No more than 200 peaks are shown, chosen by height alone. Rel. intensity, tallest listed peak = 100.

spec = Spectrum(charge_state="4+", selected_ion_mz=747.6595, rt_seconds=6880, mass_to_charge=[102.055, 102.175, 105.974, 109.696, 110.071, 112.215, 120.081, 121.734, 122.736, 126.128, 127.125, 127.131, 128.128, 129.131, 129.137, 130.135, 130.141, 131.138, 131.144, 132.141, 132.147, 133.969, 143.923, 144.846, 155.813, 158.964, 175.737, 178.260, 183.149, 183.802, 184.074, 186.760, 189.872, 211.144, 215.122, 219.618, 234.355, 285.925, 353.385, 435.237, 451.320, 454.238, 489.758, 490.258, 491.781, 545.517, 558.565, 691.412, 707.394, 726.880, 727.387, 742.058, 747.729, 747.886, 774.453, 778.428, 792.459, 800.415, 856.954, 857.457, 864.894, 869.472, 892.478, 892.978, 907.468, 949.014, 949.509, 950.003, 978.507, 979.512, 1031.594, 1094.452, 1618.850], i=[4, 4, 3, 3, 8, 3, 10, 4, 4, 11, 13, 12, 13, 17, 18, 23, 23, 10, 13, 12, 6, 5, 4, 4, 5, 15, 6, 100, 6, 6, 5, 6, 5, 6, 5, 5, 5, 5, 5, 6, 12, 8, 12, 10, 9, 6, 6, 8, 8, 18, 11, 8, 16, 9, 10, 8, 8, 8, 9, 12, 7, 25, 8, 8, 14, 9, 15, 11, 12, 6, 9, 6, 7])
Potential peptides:
* [+304.2071]-DLSSAEAILALFPENFHQNLK[+304.2071] plus a sodium ion in place of a proton (+21.982 Da), site not determined, 90%
Protein match: COMM domain-containing protein 9 (Commd9, Q8K2Q0); Residues: 75-95; Species: Mus musculus; Precursor neutral mass: 2986.609 Da
Interpreted peaks:
E immonium 102.055
H immonium 110.071
F immonium 120.081
reporter ion 126.128
reporter ion 127.125
reporter ion 127.131
reporter ion 128.128
reporter ion 129.131
reporter ion 129.137
reporter ion 130.135
reporter ion 130.141
reporter ion 131.138
reporter ion 131.144
reporter ion 132.141
reporter ion 132.147
y1 451.320
b4 707.394
y9^2 726.880
y9^2 13C 727.387
b5 778.428
y10^2 800.415
y11^2 856.954
y11^2 13C 857.457
y12^2 892.478
y12^2 13C 892.978
b6 907.468
y13^2 949.014
y13^2 13C 949.509
y13^2 13C2 950.003
b7 978.507
b7 13C 979.512

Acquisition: The sample originates from Mus musculus. The sample was digested using trypsin. MS2 spectra: HCD, acquired on Orbitrap Fusion Lumos.